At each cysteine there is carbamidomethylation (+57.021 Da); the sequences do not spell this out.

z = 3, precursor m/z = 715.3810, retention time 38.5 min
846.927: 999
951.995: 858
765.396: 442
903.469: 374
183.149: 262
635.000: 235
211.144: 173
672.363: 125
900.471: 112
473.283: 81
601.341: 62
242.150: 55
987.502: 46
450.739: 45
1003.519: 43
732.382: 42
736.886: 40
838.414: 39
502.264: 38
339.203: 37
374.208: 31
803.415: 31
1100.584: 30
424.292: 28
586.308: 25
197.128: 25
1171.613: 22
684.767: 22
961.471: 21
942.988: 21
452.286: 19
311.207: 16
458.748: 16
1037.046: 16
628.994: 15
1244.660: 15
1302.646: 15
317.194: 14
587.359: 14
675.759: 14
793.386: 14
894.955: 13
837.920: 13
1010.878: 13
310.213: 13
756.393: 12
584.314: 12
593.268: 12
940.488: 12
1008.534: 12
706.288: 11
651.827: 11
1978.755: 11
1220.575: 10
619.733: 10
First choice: AGLPLYGESRLSPAMQGVAAR
Match probability: 0.99
Close rivals: none close
Modified residues: none
Elemental formula: C93H154N28O28S
Monoisotopic mass: 2143.1208 Da
Bonds covered: 15 of 20
Neutral mass: 2143.121 Da
Fragment annotation:
846.927: 999 <y16^2+>
951.995: 858 <y18^2+>
765.396: 442 <y15^2+>
903.469: 374 <y17^2+>
183.149: 262 <int. LP-28>
635.000: 235 <y18^3+>
211.144: 173 <int. LP>
672.363: 125 <?>
900.471: 112 <y9>
473.283: 81 <y5>
601.341: 62 <y6>
242.150: 55 <b3>
987.502: 46 <y10>
450.739: 45 <y9^2+>
1003.519: 43 <?>
732.382: 42 <y7>
736.886: 40 <y14^2+>
838.414: 39 <y16-17^2+>
502.264: 38 <?>
339.203: 37 <b4>
374.208: 31 <int. PLY>
803.415: 31 <y8>
1100.584: 30 <y11>
424.292: 28 <a5>
586.308: 25 <?>
197.128: 25 <?>
1171.613: 22 <?>
684.767: 22 <?>
961.471: 21 <?>
942.988: 21 <y18-18^2+>
452.286: 19 <b5>
311.207: 16 <a4>
458.748: 16 <?>
1037.046: 16 <y20^2+>
628.994: 15 <?>
1244.660: 15 <b12>
1302.646: 15 <?>
317.194: 14 <y3>
587.359: 14 <?>
675.759: 14 <?>
793.386: 14 <?>
894.955: 13 <y17-17^2+>
837.920: 13 <y16-18^2+>
1010.878: 13 <?>
310.213: 13 <?>
756.393: 12 <y15-18^2+>
584.314: 12 <y6-17>
593.268: 12 <?>
940.488: 12 <?>
1008.534: 12 <y19^2+>
706.288: 11 <?>
651.827: 11 <?>
1978.755: 11 <?>
1220.575: 10 <?>
619.733: 10 <?>

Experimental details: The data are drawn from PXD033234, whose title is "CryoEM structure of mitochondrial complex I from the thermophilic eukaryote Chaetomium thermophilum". The biological source of the sample is Thermochaetoides thermophila. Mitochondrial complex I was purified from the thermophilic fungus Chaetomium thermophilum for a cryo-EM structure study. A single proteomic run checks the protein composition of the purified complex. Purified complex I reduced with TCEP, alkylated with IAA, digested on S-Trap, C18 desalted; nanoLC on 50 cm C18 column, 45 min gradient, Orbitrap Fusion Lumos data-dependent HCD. Sample details: material: purified mitochondrial complex I. Digestion protease: trypsin. MS/MS on Orbitrap Fusion Lumos, fragmentation by HCD.